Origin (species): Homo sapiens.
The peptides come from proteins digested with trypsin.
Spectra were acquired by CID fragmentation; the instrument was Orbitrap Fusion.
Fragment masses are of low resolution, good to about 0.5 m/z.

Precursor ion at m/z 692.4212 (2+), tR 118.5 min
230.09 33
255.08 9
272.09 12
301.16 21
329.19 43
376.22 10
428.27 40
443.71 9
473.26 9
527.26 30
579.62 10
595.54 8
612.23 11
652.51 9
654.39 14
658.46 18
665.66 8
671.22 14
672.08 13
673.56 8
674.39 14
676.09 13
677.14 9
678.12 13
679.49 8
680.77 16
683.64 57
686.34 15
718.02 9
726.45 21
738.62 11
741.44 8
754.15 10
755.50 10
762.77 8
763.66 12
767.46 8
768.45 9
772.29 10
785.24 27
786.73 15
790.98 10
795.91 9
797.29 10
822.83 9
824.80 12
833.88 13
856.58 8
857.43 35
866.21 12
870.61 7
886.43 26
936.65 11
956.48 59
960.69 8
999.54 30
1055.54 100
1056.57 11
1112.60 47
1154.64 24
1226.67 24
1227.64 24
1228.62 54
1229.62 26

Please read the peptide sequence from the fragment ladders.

The 2+ precursor at m/z 692.4212 corresponds to a neutral mass of 1382.828 Da.

y ladder from the C-terminus, baseline water + proton = 19.018:
y2 272.09: +253.07 = maybe P + R; order not shown
y? 612.23: +340.14 = unidentified residues
y? 726.45: +114.22 = N
y? 857.43: +130.98 = M
y? 956.48: +99.05 = V
y? 1055.54: +99.06 = V
Step from the last y ion to MH+: 328.30 = V with the terminal +229.16

The b-ion series, read from the N-terminus, with a start of 1.007 (one proton):
b1 329.19: +328.18 = V with the terminal +229.16
b2 428.27: +99.08 = V
b3 527.26: +98.99 = V
b4 658.46: +131.20 = M
b5 772.29: +113.83 = N
b6 886.43: +114.14 = N
b7 999.54: +113.11 = L/I
b8 1112.60: +113.06 = L/I
Between the last b ion and the whole peptide (MH+ - H2O): 253.22 = maybe P + R; order not shown

Putting the steps together: (+229.16)-VVVMNNLL<gap 253.07>. This is not a full sequence. L is written for L/I.

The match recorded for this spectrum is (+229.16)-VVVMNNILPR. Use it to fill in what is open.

- PR: calculated 253.154, observed 253.07
The whole peptide comes to 1382.827 Da, against 1382.828 measured.

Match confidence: near certain, 99%
Ions assigned: 255.08 -> y2-NH3 | 272.09 -> y2 | 301.16 -> a1 | 329.19 -> b1 | 428.27 -> b2 | 527.26 -> b3 | 612.23 -> y5 | 658.46 -> b4 | 683.64 -> p-H2O^2+ | 726.45 -> y6 | 772.29 -> b5 | 857.43 -> y7 | 886.43 -> b6 | 956.48 -> y8 | 999.54 -> b7 | 1055.54 -> y9 | 1056.57 -> y9 iso1 | 1112.60 -> b8